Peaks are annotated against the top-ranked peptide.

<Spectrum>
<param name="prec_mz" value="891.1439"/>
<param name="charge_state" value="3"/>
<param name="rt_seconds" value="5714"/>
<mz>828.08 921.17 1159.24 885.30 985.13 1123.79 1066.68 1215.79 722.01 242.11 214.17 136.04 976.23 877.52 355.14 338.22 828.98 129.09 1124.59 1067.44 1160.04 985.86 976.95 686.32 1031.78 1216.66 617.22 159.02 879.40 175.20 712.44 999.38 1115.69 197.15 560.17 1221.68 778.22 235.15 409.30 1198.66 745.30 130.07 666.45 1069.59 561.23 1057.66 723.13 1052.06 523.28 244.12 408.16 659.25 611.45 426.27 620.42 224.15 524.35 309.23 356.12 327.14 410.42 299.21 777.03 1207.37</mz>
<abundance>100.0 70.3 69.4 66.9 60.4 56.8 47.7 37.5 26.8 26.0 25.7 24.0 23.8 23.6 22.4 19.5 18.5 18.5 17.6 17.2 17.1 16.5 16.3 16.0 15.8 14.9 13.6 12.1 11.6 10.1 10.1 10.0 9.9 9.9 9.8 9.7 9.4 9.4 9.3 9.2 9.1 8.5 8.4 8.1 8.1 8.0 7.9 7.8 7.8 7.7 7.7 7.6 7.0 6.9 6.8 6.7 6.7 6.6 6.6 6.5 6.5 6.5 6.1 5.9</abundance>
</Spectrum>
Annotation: y1 +R (175.20); y5 (617.22); y5^2+ (309.23); y13^2+ (722.01); y15^2+ +PN(+0.98) (828.08); y16^2+ +V (877.52); y18^2+ +QS (985.13); y19^2+ +Y (1066.68); y20^2+ +N (1123.79); y21^2+ +A (1159.24); b2 +QL (242.11); b3 +L (355.14); b4 +A (426.27); y18-H2O^2+ (976.23); y19-H2O^2+ (1057.66); b2-H2O (224.15); b3-NH3 (338.22); b4-H2O (408.16); b4-NH3 (409.30); b5-NH3 (523.28); b6-NH3 (686.32); b9-H2O (999.38); a2 (214.17); a3 (327.14); y17^2+ or b17^2+ (921.17); b22^2+ or y11-NH3 (1198.66); y11 or y22^2+ (1215.79); parent-H2O^3+ (885.30); imm. Y (136.04); b3 iso1 (356.12)
Proposed peptide: QLLANYQSVPN(+0.98)NLISAIVDANRTR
Estimated confidence: 65%
Lower-ranked matches: QLLANYQSVPNNLISAIVDAN(+0.98)RTR [10%]; QLLANYQSVPNN(+0.98)LISAIVDANRTR [10%]
Same sequence; the site is what is uncertain.

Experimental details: The protein sample was treated with trypsin for digestion. Instrument = Orbitrap Fusion; fragmentation = HCD. Fragment m/z values are accurate only to about 0.5.